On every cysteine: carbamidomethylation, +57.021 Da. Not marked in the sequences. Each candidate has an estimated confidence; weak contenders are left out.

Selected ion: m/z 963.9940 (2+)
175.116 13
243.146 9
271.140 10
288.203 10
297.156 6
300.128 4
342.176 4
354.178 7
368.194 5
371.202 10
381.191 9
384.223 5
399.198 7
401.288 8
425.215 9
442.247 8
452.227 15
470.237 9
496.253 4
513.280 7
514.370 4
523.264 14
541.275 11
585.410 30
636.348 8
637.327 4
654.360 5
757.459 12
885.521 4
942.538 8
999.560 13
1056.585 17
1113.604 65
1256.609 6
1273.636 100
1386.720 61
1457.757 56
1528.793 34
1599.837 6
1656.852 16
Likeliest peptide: GGGVGAAALCGGGGQGDALIIR [confident, 99%]
Elemental formula: C79H135N27O27S
Monoisotopic mass: 1925.9741 Da
Share of listed intensity explained: 90%
Backbone bonds with an ion: 16 of 21
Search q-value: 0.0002
Protein match: Probable acetyl-CoA acetyltransferase (SRIMR7_12435, A0ABY3Z019)
Position in protein: 377-398
Protein's organism: Streptomyces rimosus
Stretches of unproven order: G1-V4, G16-D17, I21-R22
Peak identities:
  1273.636 y13
  1113.604 y12
  1386.720 y14
  1457.757 y15
  1528.793 y16
  585.410 y5
  1056.585 y11
  1656.852 y18
  452.227 b7-H2O
  523.264 b8-H2O
  999.560 y10
  757.459 y7
  541.275 b8
  271.140 b4
  371.202 a6
  288.203 y2
  470.237 b7
  381.191 b6-H2O
  243.146 a4
  401.288 y3
  942.538 y9
  636.348 b9-H2O
  399.198 b6
  513.280 a8
  1256.609 y13-NH3
  1599.837 y17
  654.360 b9
  637.327 y13²⁺
  885.521 y8
  514.370 y4

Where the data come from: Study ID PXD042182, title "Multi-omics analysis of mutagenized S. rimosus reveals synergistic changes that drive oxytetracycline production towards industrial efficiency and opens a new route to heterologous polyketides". This one is from Streptomyces rimosus subsp. rimosus. Glass-bead lysis in ammonium bicarbonate, trifluoroethanol, DTT/iodoacetamide, trypsin digestion, SepPak cleanup; nanoLC C18 67 min gradient on Q Exactive Plus, data-dependent top 10 HCD; MaxQuant label-free quantification. The sample: material: cells. Proteins were subjected to digestion with trypsin. Where isotope peaks gave a fragment's charge, it was converted to its singly charged m/z.